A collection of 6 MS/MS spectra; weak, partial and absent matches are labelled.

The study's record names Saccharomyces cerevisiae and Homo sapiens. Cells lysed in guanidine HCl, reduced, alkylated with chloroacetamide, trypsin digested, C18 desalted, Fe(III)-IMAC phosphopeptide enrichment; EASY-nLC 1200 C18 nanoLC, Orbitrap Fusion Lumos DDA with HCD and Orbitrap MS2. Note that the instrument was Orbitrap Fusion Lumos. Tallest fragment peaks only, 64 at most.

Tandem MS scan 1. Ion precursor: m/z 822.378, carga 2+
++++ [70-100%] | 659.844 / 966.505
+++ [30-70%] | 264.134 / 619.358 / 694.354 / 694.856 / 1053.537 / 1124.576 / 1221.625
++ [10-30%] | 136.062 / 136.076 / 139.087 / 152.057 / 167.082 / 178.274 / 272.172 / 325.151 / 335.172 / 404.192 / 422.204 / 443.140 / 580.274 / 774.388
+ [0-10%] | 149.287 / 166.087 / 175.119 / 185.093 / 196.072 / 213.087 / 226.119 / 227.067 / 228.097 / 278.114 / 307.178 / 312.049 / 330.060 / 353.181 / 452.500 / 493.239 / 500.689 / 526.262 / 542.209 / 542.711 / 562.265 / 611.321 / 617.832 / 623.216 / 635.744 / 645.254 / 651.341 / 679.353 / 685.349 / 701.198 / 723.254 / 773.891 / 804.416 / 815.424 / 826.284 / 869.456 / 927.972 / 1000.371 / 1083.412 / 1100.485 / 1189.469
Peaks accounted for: y1 (175.119), y5 (619.358), y7 (869.456), y8 (966.505), y9 (1053.537), y10 (1124.576), y11 (1221.625), y11^2 (611.321), y12^2 (659.844), y13-98^2 (694.354), b3-98 (228.097), b4-98 (325.151), b5-98 (422.204), b6-98 (493.239), b7-98 (580.274), internal SP-18 (167.082), internal SP (185.093), internal PPAS (353.181), immonium Y (136.076), y13-98^2+i (694.856)
Candidate: SAS(ph)PPASPSYPSIFR
Posterior probability: 90%
Not ruled out: S(ph)ASPPASPSYPSIFR [10%]
Positional isomers that this scan does not fully resolve.
Residues the ladder does not order: S1-S3, S9-Y10, P11-F14

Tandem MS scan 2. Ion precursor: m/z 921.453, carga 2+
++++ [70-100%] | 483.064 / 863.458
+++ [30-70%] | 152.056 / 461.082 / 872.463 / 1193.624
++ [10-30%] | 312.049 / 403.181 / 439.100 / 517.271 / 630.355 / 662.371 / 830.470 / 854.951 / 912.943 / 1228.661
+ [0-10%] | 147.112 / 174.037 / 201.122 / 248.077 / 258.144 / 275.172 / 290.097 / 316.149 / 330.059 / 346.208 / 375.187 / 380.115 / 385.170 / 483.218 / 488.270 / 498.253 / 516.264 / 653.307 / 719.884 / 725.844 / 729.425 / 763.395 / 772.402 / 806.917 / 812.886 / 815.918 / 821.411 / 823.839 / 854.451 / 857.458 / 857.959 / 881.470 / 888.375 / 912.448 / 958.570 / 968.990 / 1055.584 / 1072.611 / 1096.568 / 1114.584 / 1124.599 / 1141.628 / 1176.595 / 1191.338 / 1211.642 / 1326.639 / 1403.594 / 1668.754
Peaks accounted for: y1 (147.112), y2 (275.172), y3 (346.208), y5 (517.271), y6 (630.355), y7 (729.425), y8 (830.470), y9 (958.570), y10 (1072.611), y12 (1326.639), b2 (201.122), b4 (403.181), b5 (516.264), y2-17 (258.144), y10-17 (1055.584), y11-98 (1141.628), y12-98 (1228.661), y15-98^2 (772.402), y15-17^2 (812.886), y16-98^2 (815.918), b4-18 (385.170), b5-18 (498.253), a4 (375.187), a5 (488.270), parent-98^2 (872.463), parent-18^2 (912.448), parent-17^2 (912.943), internal SSD (290.097), internal SDL (316.149)
Candidate: ISSDLSS(ph)NKTVLGNAQK
Posterior probability: 80%
Not ruled out: ISSDLS(ph)SNKTVLGNAQK [15%]
Positional isomers that this scan does not fully resolve.

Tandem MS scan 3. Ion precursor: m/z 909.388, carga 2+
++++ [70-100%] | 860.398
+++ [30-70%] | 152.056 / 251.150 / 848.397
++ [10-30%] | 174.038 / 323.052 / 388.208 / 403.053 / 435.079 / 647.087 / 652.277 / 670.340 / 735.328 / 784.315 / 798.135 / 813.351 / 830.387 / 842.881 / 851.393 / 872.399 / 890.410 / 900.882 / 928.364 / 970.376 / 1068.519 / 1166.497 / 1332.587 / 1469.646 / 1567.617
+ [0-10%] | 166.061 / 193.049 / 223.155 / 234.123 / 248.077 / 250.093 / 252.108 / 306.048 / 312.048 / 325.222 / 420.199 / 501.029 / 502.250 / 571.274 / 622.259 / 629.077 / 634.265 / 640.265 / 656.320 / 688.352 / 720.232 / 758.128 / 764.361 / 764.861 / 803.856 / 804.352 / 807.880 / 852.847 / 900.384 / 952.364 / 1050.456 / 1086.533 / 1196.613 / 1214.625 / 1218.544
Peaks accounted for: y6 (652.277), y8 (848.397), y10 (1050.456), y14 (1567.617), y14^2 (784.315), y15^2 (852.847), b2 (251.150), b3 (388.208), b4 (502.250), b8 (970.376), b10 (1166.497), b14^2 (813.351), y6-18 (634.265), y8-18 (830.387), y12-98 (1218.544), y13-98 (1332.587), y14-98 (1469.646), y14-98^2 (735.328), y15-98^2 (803.856), b5-98 (571.274), b6-98 (670.340), b8-98 (872.399), b8-18 (952.364), b10-98 (1068.519), b11-98 (1196.613), b14-98^2 (764.361), b14-18^2 (804.352), b15-98^2 (807.880), a2 (223.155), parent-98^2 (860.398), parent-18^2 (900.384), internal HN (252.108), internal PVK (325.222), internal PVKSED (656.320), b14-98^2+i (764.861), parent-18^2+i (900.882)
Candidate: LHHNS(ph)VSDPVKSEDSS
Posterior probability: 75%
Not ruled out: LHHNSVS(ph)DPVKSEDSS [20%]
Positional isomers that this scan does not fully resolve.

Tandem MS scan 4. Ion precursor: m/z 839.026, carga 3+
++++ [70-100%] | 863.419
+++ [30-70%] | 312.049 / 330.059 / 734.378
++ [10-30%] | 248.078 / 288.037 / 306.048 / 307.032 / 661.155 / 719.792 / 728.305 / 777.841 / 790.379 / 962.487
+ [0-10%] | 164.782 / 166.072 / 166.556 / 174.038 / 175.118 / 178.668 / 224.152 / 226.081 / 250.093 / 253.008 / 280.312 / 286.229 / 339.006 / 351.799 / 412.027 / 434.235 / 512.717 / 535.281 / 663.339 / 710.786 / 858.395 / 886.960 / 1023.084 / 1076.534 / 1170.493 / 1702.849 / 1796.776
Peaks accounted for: none made
Candidate: no peptide assigned

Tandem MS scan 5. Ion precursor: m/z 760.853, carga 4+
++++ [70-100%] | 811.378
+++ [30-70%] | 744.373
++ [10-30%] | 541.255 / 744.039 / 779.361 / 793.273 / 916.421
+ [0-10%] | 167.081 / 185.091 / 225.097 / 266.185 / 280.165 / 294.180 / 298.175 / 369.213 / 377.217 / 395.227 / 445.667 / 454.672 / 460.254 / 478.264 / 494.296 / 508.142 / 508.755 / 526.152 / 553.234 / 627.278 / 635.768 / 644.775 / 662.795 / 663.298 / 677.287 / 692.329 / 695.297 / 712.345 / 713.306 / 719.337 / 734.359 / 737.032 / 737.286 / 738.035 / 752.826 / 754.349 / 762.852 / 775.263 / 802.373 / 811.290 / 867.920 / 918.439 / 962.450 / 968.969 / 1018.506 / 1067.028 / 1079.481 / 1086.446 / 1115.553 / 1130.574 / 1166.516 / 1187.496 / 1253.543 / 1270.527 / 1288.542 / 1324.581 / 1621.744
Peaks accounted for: y6 (692.329), y7 (779.361), y8 (916.421), y9 (1079.481), y10 (1166.516), y11 (1253.543), y11^2 (627.278), y12 (1324.581), y12^2 (662.795), y13^2 (719.337), y14^2 (762.852), y15 (1621.744), y15^2 (811.378), y15^3 (541.255), y16^2 (867.920), y17^2 (918.439), y18^2 (968.969), y19^2 (1018.506), y20^2 (1067.028), y21^2 (1115.553), y21^3 (744.039), b5 (526.152), b8 (811.290), y15-18^2 (802.373), b5-18 (508.142), b8-98 (713.306), b8-18 (793.273), b11-18 (1086.446), b12-18 (1187.496), b13-18 (1288.542), internal PS-18 (167.081), internal PS (185.091), internal HS (225.097), internal PVT-18 (280.165), internal PPV (294.180), internal PVT (298.175), internal PSLA (369.213), internal TPPV (395.227), y12^2+i (663.298), y21^3+i (744.373)
Candidate: SSS(ph)PSPSTPPVTTLPSLASSYHSNTQSSR
Posterior probability: 50%
Not ruled out: SSSPS(ph)PSTPPVTTLPSLASSYHSNTQSSR [25%]; SS(ph)SPSPSTPPVTTLPSLASSYHSNTQSSR [15%]; S(ph)SSPSPSTPPVTTLPSLASSYHSNTQSSR [5%]
Positional isomers that this scan does not fully resolve.

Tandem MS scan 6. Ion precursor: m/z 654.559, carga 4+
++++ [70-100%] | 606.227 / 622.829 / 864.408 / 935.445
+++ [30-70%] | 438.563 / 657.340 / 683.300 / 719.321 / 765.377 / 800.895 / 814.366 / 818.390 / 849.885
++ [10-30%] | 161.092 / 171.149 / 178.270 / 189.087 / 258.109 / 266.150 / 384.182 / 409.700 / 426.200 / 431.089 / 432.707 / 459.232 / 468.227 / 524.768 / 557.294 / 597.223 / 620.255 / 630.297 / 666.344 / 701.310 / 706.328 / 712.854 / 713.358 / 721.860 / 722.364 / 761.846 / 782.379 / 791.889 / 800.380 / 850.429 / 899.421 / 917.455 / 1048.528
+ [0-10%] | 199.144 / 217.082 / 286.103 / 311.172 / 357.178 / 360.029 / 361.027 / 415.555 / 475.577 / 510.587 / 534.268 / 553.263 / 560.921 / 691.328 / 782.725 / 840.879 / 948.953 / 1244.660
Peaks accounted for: y6 (630.297), y7^2 (384.182), y8 (864.408), y8^2 (432.707), y9 (935.445), y9^2 (468.227), y10 (1048.528), y10^2 (524.768), y12 (1244.660), y12^2 (622.829), y12^3 (415.555), y13^2 (706.328), y15^2 (814.366), y16^2 (849.885), y17^2 (899.421), y18^2 (948.953), b2 (189.087), b7 (620.255), b8 (719.321), b9 (818.390), b10 (917.455), y13-98^2 (657.340), y14-98^2 (721.860), y14-18^2 (761.846), y15-98^2 (765.377), y16-98^2 (800.895), y16-18^2 (840.879), y17-98^2 (850.429), b3-18 (258.109), b8-18 (701.310), b9-18 (800.380), a2 (161.092), a8 (691.328), internal VV-28 (171.149), internal VV (199.144), internal SE (217.082), internal AEGV (357.178), y14-98^2+i (722.364)
Candidate: TSSSAEGVVVASES(ph)PVIAPHGSSHSR
Posterior probability: 99%
Residues the ladder does not order: T1-S2, S3-G7, S12-E13, P15-V16, G21-R26